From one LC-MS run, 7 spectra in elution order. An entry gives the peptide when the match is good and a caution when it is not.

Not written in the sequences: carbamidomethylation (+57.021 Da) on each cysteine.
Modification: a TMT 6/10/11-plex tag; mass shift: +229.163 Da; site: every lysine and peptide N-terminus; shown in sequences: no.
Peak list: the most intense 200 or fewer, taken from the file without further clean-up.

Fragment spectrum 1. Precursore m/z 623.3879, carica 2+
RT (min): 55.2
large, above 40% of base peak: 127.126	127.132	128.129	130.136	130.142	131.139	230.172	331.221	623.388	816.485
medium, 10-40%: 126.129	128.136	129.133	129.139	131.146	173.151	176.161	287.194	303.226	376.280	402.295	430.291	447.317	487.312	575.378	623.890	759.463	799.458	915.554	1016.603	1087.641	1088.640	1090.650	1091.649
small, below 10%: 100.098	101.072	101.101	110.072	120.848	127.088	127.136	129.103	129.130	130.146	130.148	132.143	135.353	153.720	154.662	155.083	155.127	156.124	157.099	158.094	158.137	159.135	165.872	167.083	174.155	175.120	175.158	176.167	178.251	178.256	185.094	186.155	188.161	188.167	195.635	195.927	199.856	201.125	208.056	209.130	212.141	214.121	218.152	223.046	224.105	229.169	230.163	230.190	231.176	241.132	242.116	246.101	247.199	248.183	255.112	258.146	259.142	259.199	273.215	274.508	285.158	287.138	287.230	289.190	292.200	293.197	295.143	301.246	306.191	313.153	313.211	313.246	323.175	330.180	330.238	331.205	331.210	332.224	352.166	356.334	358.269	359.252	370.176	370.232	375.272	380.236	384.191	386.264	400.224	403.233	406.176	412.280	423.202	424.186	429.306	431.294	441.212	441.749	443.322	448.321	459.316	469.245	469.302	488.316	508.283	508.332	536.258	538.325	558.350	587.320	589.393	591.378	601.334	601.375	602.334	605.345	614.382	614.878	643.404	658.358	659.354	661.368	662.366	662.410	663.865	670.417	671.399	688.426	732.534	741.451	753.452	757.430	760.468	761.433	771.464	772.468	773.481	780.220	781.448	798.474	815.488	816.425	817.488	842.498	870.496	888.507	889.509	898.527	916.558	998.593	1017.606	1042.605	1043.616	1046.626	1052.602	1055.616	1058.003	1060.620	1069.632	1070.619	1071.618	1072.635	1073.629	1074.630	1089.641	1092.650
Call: TVGPSQAK
ID confidence: firm, 99%
Calculated monoisotopic mass: 1244.7494 Da
Fragment matches:
101.072	imm. Q
126.129	tag reporter
127.088	int(GP-CO)
127.126	tag reporter
127.132	tag reporter
127.136	tag reporter
128.129	tag reporter
128.136	tag reporter
129.103	int(VG-CO)
129.130	tag reporter
129.133	tag reporter
129.139	tag reporter
130.136	tag reporter
130.142	tag reporter
130.146	tag reporter
130.148	tag reporter
131.139	tag reporter
131.146	tag reporter
132.143	tag reporter iso1
155.083	int(GP)
157.099	int(VG)
167.083	int(PS-H2O)
185.094	int(PS)
224.105	int(GPS-H2O)
230.172	tag ion
231.176	tag ion iso1
242.116	int(GPS)
287.138	int(SQA)
295.143	int(PSQ-H2O)
303.226	a1
313.153	int(PSQ)
331.221	b1
332.224	b1 iso1
358.269	y1-H2O
359.252	y1-NH3
370.176	int(GPSQ)
376.280	y1
380.236	y5^2+
384.191	int(PSQA)
402.295	a2
412.280	b2-H2O
429.306	y2-H2O
430.291	b2
431.294	b2 iso1
447.317	y2
448.321	y2 iso1
459.316	a3
469.302	b3-H2O
487.312	b3
488.316	b3 iso1
558.350	y3-NH3
575.378	y3
614.382	p-H2O^2+
623.388	p^2+
623.890	p^2+ iso1
643.404	a5
662.410	y4
671.399	b5
741.451	y5-H2O
759.463	y5
760.468	y5 iso1
771.464	a6
772.468	a6 iso1
781.448	b6-H2O
798.474	y6-H2O
799.458	b6
816.485	y6
817.488	y6 iso1
842.498	a7
870.496	b7
898.527	y7-NH3
915.554	y7
916.558	y7 iso1

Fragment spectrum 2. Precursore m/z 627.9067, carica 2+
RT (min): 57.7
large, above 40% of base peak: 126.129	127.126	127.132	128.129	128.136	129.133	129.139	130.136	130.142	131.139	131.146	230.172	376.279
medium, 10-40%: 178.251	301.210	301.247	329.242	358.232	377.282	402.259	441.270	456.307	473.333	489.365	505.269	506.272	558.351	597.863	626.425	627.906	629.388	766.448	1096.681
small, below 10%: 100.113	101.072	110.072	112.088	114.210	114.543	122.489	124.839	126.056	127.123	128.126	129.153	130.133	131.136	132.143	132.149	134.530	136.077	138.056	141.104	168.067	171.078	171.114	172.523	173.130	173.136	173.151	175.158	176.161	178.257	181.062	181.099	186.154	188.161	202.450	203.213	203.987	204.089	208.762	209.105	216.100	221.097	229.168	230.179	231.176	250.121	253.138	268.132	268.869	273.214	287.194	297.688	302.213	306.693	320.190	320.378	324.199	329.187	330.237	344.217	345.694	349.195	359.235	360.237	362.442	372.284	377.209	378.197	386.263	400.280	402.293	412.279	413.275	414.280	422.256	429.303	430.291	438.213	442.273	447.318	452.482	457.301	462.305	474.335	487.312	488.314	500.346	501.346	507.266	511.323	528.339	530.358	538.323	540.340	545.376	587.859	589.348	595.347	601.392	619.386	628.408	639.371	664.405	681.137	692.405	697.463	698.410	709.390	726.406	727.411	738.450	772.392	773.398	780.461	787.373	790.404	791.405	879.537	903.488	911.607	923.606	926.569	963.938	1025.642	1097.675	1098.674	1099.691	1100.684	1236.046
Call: VTQAHLK
ID confidence: good, 85%
Calculated monoisotopic mass: 1253.7862 Da
Fragment matches:
101.072	imm. Q
110.072	imm. H
126.129	tag reporter
127.123	tag reporter
127.126	tag reporter
127.132	tag reporter
128.126	tag reporter
128.129	tag reporter
128.136	tag reporter
129.133	tag reporter
129.139	tag reporter
130.133	tag reporter
130.136	tag reporter
130.142	tag reporter
131.136	tag reporter
131.139	tag reporter
131.146	tag reporter
132.143	tag reporter iso1
132.149	tag reporter iso1
230.172	tag ion
231.176	tag ion iso1
301.247	a1
329.242	b1
376.279	y1
377.282	y1 iso1
402.293	a2
412.279	b2-H2O
430.291	b2
438.213	int(TQAH)
489.365	y2
530.358	a3
540.340	b3-H2O
558.351	b3
627.906	p^2+
628.408	p^2+ iso1
697.463	y4
738.450	a5
766.448	b5
879.537	b6
926.569	y6

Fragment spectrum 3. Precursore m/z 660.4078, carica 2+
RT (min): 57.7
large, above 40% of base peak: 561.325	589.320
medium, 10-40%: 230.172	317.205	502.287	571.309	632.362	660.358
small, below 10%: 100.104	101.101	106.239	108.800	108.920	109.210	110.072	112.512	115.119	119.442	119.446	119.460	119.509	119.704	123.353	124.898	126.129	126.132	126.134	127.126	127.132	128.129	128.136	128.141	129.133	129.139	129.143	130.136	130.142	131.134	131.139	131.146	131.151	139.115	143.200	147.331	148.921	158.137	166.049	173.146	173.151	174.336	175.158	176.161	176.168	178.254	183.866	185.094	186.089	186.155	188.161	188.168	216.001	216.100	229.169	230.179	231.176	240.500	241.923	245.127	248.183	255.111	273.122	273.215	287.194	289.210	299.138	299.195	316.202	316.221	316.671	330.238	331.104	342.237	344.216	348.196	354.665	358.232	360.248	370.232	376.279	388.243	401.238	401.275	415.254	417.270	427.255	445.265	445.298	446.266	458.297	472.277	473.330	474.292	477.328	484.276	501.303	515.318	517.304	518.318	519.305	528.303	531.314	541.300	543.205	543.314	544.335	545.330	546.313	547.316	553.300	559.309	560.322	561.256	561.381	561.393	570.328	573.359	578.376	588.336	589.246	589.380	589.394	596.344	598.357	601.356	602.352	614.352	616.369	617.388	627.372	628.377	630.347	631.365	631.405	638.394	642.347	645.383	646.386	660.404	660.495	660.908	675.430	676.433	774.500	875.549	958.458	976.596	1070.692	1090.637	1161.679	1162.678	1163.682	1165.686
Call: NTTVPTTK
ID confidence: good, 90%
Calculated monoisotopic mass: 1318.7862 Da
Fragment matches:
126.129	tag reporter
126.132	tag reporter
126.134	tag reporter
127.126	tag reporter
127.132	tag reporter
128.129	tag reporter
128.136	tag reporter
128.141	tag reporter
129.133	tag reporter
129.139	tag reporter
129.143	tag reporter
130.136	tag reporter
130.142	tag reporter
131.134	tag reporter
131.139	tag reporter
131.146	tag reporter
131.151	tag reporter
230.172	tag ion
231.176	tag ion iso1
316.221	a1
344.216	b1
376.279	y1
417.270	a2
427.255	b2-H2O
445.265	b2
446.266	b2 iso1
477.328	y2
518.318	a3
528.303	b3-H2O
546.313	b3
547.316	b3 iso1
578.376	y3
617.388	a4
627.372	b4-H2O
645.383	b4
646.386	b4 iso1
660.404	p^2+
660.908	p^2+ iso1
675.430	y4
676.433	y4 iso1
774.500	y5
875.549	y6
976.596	y7

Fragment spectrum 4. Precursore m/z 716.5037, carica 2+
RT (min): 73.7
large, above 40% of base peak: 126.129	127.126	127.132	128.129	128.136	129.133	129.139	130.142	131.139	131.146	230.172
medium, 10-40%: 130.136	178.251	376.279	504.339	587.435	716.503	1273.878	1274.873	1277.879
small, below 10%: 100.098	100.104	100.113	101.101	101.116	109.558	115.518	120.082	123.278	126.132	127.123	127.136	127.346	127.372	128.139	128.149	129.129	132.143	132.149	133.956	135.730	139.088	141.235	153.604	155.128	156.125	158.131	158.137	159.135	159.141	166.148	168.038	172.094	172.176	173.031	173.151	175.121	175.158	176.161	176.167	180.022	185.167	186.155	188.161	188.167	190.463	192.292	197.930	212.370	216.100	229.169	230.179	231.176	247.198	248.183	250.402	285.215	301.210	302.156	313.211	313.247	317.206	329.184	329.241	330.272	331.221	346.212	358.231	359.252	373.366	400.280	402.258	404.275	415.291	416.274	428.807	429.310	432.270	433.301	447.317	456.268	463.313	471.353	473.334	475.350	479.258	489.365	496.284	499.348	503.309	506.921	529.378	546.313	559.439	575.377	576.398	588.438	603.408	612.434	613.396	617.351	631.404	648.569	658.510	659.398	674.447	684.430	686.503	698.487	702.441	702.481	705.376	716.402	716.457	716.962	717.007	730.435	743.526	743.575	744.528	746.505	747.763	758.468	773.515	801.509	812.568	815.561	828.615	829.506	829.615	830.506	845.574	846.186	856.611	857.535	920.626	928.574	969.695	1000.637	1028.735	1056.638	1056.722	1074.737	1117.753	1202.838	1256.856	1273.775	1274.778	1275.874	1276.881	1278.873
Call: KVGILSK
ID confidence: firm, 98%
Calculated monoisotopic mass: 1430.9793 Da
Fragment matches:
126.129	tag reporter
126.132	tag reporter
127.123	tag reporter
127.126	tag reporter
127.132	tag reporter
127.136	tag reporter
128.129	tag reporter
128.136	tag reporter
128.139	tag reporter
129.129	tag reporter
129.133	tag reporter
129.139	tag reporter
130.136	tag reporter
130.142	tag reporter
131.139	tag reporter
131.146	tag reporter
132.143	tag reporter iso1
132.149	tag reporter iso1
230.172	tag ion
231.176	tag ion iso1
359.252	y1-NH3
376.279	y1
428.807	b4^2+
429.310	b4^2+ iso1
463.313	y2
559.439	a1
576.398	y3
587.435	b1
588.438	b1 iso1
658.510	a2
686.503	b2
716.503	p^2+
717.007	p^2+ iso1
743.526	b3
744.528	b3 iso1
746.505	y5
828.615	a4
829.615	a4 iso1
845.574	y6
856.611	b4
969.695	b5
1028.735	a6
1056.722	b6

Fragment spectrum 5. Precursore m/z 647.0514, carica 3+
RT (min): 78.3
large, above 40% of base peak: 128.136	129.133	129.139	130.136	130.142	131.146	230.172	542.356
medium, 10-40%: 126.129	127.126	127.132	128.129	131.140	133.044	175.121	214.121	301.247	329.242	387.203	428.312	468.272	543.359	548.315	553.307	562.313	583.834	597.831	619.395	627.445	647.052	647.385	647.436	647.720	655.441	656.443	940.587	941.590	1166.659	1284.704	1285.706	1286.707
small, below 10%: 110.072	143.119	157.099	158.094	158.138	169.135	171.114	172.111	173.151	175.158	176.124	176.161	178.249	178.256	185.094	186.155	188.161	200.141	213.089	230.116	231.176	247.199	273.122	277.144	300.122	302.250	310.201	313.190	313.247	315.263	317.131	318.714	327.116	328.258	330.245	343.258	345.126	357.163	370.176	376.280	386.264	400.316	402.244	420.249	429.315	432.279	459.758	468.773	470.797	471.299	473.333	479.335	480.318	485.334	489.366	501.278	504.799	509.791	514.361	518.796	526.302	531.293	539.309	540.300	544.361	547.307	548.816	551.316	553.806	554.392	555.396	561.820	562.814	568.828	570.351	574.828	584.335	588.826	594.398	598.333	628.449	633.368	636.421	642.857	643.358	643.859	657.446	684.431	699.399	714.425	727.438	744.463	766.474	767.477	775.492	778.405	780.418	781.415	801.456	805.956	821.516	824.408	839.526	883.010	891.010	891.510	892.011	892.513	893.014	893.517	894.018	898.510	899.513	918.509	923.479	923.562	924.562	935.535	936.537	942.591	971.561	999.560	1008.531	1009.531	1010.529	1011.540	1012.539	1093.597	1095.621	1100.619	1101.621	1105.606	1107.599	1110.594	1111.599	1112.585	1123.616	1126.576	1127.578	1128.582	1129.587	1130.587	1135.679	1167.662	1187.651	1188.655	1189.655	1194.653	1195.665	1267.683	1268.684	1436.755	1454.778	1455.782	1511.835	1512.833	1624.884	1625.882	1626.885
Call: VVNLPSCPVKPDR
ID confidence: firm, 99%
Calculated monoisotopic mass: 1938.1126 Da
Fragment matches:
126.129	tag reporter
127.126	tag reporter
127.132	tag reporter
128.129	tag reporter
128.136	tag reporter
129.133	tag reporter
129.139	tag reporter
130.136	tag reporter
130.142	tag reporter
131.140	tag reporter
131.146	tag reporter
133.044	imm. C(cam)
158.094	y1-NH3
175.121	y1
176.124	y1 iso1
230.172	tag ion
231.176	tag ion iso1
273.122	y2-NH3
301.247	a1
302.250	a1 iso1
327.116	int(PSC-H2O)
329.242	b1
330.245	b1 iso1
345.126	int(PSC)
357.163	int(CPV)
370.176	y3-NH3
387.203	y3
400.316	a2
428.312	b2
429.315	b2 iso1
470.797	y6^2+
471.299	y6^2+ iso1
514.361	a3
542.356	b3
543.359	b3 iso1
544.361	b3 iso2
554.392	int(PVK)
555.396	int(PVK) iso1
570.351	int(KPD)
627.445	a4
628.449	a4 iso1
642.857	y9^2+
643.358	y9^2+ iso1
643.859	y9^2+ iso2
647.052	p^3+
647.385	p^3+ iso1
647.720	p^3+ iso2
655.441	b4
656.443	b4 iso1
657.446	b4 iso2
699.399	y10^2+
714.425	int(CPVK)
727.438	y4-NH3
744.463	y4
766.474	int(PVKPD)
767.477	int(PVKPD) iso1
805.956	y12^2+
821.516	b6-H2O
839.526	b6
883.010	b12^2+
898.510	int(PSCPVK)
899.513	int(PSCPVK) iso1
923.562	y6-NH3
924.562	y6-NH3 iso1
940.587	y6
941.590	y6 iso1
942.591	y6 iso2
971.561	a7
999.560	b7
1100.619	y7
1101.621	y7 iso1
1187.651	y8
1188.655	y8 iso1
1189.655	y8 iso2
1267.683	y9-NH3
1268.684	y9-NH3 iso1
1284.704	y9
1285.706	y9 iso1
1286.707	y9 iso2
1511.835	y11
1512.833	y11 iso1

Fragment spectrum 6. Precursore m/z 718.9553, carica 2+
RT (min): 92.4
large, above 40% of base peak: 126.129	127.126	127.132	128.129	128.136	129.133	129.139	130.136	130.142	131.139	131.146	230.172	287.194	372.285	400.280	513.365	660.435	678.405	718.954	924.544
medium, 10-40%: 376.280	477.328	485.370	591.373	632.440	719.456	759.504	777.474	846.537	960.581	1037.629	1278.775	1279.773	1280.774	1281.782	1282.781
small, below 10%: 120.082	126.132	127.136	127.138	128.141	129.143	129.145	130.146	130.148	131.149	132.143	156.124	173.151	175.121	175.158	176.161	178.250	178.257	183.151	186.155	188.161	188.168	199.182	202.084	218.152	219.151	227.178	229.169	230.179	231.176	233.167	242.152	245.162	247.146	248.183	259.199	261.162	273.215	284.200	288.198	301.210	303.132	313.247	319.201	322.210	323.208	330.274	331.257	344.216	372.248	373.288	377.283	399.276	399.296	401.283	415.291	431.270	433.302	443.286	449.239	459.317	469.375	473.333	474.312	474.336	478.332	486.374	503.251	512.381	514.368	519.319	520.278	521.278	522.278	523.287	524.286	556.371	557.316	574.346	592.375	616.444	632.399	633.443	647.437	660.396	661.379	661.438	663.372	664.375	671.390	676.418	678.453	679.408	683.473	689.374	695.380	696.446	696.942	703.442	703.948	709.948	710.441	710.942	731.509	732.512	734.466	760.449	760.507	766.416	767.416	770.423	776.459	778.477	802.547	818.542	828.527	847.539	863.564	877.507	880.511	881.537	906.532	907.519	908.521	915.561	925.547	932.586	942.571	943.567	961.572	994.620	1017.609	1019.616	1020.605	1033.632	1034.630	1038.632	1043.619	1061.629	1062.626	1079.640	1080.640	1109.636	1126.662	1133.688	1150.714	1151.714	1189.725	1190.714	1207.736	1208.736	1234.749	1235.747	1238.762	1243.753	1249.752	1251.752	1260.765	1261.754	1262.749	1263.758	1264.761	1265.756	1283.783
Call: NVLFSGITK
ID confidence: fair, 75%
Fragment matches:
120.082	imm. F
126.129	tag reporter
126.132	tag reporter
127.126	tag reporter
127.132	tag reporter
127.136	tag reporter
127.138	tag reporter
128.129	tag reporter
128.136	tag reporter
128.141	tag reporter
129.133	tag reporter
129.139	tag reporter
129.143	tag reporter
129.145	tag reporter
130.136	tag reporter
130.142	tag reporter
130.146	tag reporter
130.148	tag reporter
131.139	tag reporter
131.146	tag reporter
131.149	tag reporter
132.143	tag reporter iso1
230.172	tag ion
231.176	tag ion iso1
344.216	b1
376.280	y1
377.283	y1 iso1
415.291	a2
443.286	b2
459.317	y2-H2O
477.328	y2
478.332	y2 iso1
556.371	b3
647.437	y4
703.442	b4
709.948	p-H2O^2+
710.441	p-NH3^2+
710.942	p-NH3^2+ iso1
718.954	p^2+
719.456	p^2+ iso1
734.466	y5
881.537	y6
932.586	a7
942.571	b7-H2O
943.567	b7-H2O iso1
960.581	b7
994.620	y7
1033.632	a8
1034.630	a8 iso1
1043.619	b8-H2O
1061.629	b8
1062.626	b8 iso1

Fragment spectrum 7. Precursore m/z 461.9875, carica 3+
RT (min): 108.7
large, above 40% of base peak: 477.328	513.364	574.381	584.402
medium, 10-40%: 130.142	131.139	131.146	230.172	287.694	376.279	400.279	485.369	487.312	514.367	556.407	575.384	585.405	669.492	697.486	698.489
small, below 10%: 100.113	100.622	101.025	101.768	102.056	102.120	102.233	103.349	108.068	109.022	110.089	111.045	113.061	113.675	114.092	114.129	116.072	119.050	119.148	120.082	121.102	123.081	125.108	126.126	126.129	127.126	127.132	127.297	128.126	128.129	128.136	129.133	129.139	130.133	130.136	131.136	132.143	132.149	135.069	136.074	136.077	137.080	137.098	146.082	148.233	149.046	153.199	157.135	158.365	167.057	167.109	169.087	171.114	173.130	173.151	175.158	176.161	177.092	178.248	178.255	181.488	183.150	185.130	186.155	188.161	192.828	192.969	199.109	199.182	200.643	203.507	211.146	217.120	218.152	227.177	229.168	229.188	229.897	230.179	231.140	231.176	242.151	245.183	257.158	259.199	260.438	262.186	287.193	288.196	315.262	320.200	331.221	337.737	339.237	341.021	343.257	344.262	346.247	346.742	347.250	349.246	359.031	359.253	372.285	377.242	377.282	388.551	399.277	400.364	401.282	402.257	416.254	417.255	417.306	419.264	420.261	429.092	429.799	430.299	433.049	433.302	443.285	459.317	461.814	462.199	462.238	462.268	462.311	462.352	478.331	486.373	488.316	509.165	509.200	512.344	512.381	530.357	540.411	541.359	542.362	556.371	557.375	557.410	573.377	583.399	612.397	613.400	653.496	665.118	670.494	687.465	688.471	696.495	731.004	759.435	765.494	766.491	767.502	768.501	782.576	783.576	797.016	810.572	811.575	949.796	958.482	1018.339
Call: LGLALLPTK
ID confidence: firm, 99%
Calculated monoisotopic mass: 1382.9267 Da
Fragment matches:
126.126	tag reporter
126.129	tag reporter
127.126	tag reporter
127.132	tag reporter
128.126	tag reporter
128.129	tag reporter
128.136	tag reporter
129.133	tag reporter
129.139	tag reporter
130.133	tag reporter
130.136	tag reporter
130.142	tag reporter
131.136	tag reporter
131.139	tag reporter
131.146	tag reporter
132.143	tag reporter iso1
132.149	tag reporter iso1
157.135	int(LA-CO)
171.114	int(GL)
183.150	int(LP-CO)
185.130	int(LA)
199.109	int(PT)
199.182	int(LL-CO)
211.146	int(LP)
227.177	int(LL)
230.172	tag ion
231.176	tag ion iso1
242.151	int(GLA)
287.694	y3^2+
288.196	y3^2+ iso1
315.262	a1
343.257	b1
344.262	b1 iso1
359.253	y1-NH3
372.285	a2
376.279	y1
377.282	y1 iso1
400.279	b2
401.282	b2 iso1
459.317	y2-H2O
477.328	y2
478.331	y2 iso1
485.369	a3
486.373	a3 iso1
512.344	y8-H2O^2+
513.364	b3
514.367	b3 iso1
556.371	y3-H2O
556.407	a4
557.375	y3-H2O iso1
557.410	a4 iso1
574.381	y3
575.384	y3 iso1
584.402	b4
585.405	b4 iso1
669.492	a5
670.494	a5 iso1
687.465	y4
688.471	y4 iso1
697.486	b5
698.489	b5 iso1
782.576	a6
783.576	a6 iso1
810.572	b6
811.575	b6 iso1

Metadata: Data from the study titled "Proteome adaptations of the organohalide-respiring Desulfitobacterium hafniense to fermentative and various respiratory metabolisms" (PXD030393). Sample from Desulfitobacterium hafniense DCB-2. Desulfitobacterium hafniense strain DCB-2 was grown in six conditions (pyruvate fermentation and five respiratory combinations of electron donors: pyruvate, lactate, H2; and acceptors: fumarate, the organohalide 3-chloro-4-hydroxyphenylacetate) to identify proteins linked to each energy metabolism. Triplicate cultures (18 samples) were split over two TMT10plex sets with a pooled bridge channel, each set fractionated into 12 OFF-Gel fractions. The sample: strain: DCB-2; material: cells; extract: OFF-Gel peptide fraction; fraction: 12. Enzymatic digestion was performed using trypsin. Instrument: Orbitrap Fusion Lumos, HCD.